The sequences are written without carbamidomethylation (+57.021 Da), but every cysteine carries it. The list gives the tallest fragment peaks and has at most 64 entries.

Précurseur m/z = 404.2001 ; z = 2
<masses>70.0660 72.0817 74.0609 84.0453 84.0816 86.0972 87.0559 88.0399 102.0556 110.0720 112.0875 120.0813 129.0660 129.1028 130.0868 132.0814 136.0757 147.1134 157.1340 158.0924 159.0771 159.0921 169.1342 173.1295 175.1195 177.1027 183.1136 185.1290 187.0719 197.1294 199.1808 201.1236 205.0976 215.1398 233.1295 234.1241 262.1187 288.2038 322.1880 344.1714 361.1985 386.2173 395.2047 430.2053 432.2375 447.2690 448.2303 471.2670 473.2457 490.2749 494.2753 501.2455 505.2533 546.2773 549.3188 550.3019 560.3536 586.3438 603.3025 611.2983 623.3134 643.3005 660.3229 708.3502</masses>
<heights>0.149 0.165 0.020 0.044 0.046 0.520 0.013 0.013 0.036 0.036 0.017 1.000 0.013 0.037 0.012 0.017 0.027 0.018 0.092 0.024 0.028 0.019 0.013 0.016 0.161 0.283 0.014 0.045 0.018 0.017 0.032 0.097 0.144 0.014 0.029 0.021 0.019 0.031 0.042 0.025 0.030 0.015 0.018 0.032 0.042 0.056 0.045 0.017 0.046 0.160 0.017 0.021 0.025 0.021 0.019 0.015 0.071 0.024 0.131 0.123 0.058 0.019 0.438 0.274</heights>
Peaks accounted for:
y_1 +R: 175.12
y_2 +W: 361.20
y_3 +A: 432.24
y_4 +N: 546.28
y_5 +G: 603.30
y_6 +G: 660.32
b_2 +FG: 205.10
b_3 +G: 262.12
y_1-NH3: 158.09
y_2-NH3: 344.17
y_6-NH3: 643.30
a_2: 177.10
a_3: 234.12
imm N: 87.06
imm R-NH3: 112.09
imm F: 120.08
imm W: 159.09
Candidates, best first:
#1 FGGNAWR	near certain, 99%
Molecular formula: C37H50N12O9; Explained intensity: 47%; Bond coverage: 6 of 6; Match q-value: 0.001; Neutral mass: 806.386 Da; Residues the ladder does not order: none

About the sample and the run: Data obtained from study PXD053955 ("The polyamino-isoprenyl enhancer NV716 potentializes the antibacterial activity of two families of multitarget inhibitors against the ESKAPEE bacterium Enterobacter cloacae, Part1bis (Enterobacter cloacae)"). The sample material stems from Enterobacter cloacae. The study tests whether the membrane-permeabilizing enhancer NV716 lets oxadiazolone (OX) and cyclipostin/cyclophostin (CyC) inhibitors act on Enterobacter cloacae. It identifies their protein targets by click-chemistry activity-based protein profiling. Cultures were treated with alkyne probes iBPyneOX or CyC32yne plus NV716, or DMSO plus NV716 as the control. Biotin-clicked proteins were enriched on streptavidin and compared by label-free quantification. Conditions of this sample: strain: ATCC 23355; material: cell lysate; extract: streptavidin enrichment of click-labelled proteins. The peptides come from proteins digested with trypsin. Instrument = Q Exactive Plus. Processing: isotope clusters collapsed and converted to charge 1; other peaks left as measured.